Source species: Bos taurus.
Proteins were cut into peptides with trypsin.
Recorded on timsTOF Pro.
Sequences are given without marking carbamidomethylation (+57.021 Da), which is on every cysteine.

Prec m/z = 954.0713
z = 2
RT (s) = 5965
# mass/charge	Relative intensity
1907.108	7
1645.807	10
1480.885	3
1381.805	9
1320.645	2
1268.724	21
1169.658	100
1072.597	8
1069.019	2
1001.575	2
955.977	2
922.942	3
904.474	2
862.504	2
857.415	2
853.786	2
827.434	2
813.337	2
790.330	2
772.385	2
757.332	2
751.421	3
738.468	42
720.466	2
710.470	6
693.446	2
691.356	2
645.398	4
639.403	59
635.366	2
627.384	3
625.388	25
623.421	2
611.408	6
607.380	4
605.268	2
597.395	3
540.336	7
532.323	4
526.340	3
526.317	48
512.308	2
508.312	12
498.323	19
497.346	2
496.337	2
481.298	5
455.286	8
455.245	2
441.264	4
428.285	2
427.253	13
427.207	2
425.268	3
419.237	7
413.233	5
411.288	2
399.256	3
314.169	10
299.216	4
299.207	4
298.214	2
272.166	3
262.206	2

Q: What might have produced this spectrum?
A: LALEVIVPAQLDILFPR (confidence 99%)

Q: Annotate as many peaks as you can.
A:
  272.17 y2
  298.21 b3
  314.17 int ALE
  399.26 a4
  413.23 int ALEV
  419.24 y3
  427.25 b4
  441.26 int EVIV
  455.29 int LEVI
  498.32 a5
  508.31 b5-H2O
  526.32 b5
  532.32 y4
  611.41 a6
  639.40 b6
  645.40 y5
  720.47 b7-H2O
  738.47 b7
  1001.58 y8
  1072.60 y9
  1169.66 y10
  1268.72 y11
  1381.81 y12
  1480.89 y13
  1907.11 precursor

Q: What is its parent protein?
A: Semaphorin 3G (SEMA3G, G3MYK9), residues 668 to 684.

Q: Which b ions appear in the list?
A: b3, b4, b5, b6 and b7.